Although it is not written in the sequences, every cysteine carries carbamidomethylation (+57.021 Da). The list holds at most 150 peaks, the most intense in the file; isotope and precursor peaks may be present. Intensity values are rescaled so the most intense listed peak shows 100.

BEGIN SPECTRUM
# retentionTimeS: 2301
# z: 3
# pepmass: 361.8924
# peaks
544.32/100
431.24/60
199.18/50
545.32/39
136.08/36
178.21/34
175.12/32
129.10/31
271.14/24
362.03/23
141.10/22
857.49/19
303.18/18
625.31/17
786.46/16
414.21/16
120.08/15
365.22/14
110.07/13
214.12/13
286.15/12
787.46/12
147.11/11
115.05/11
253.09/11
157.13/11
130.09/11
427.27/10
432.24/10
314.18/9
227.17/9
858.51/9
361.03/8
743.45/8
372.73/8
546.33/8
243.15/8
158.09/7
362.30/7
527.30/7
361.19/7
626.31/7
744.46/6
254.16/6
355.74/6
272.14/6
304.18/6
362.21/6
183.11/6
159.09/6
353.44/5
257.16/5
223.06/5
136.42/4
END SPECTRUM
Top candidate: IIAK[+114.0429]IQQR (prob. 99%)
Chemical formula: C47H86N16O13 | Protein match: Cilia- and flagella-associated protein 298 (CFAP298, P57076) | Protein's organism: Homo sapiens | Order not shown by the fragments: none
Assigned peaks: 158.09 y1-NH3 | 175.12 y1 | 199.18 a2 | 227.17 b2 | 286.15 y2-NH3 | 303.18 y2 | 304.18 y2 iso1 | 314.18 int. AK[+114.0429] | 414.21 y3-NH3 | 427.27 int. IAK[+114.0429] | 431.24 y3 | 432.24 y3 iso1 | 527.30 y4-NH3 | 544.32 y4 | 545.32 y4 iso1 | 546.33 y4 iso2 | 786.46 y5 | 787.46 y5 iso1 | 857.49 y6

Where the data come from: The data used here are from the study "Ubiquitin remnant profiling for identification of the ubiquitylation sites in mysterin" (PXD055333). Source organism: Homo sapiens. Proteolysis was carried out with trypsin. Which instrument and fragmentation? Orbitrap Fusion Lumos and HCD.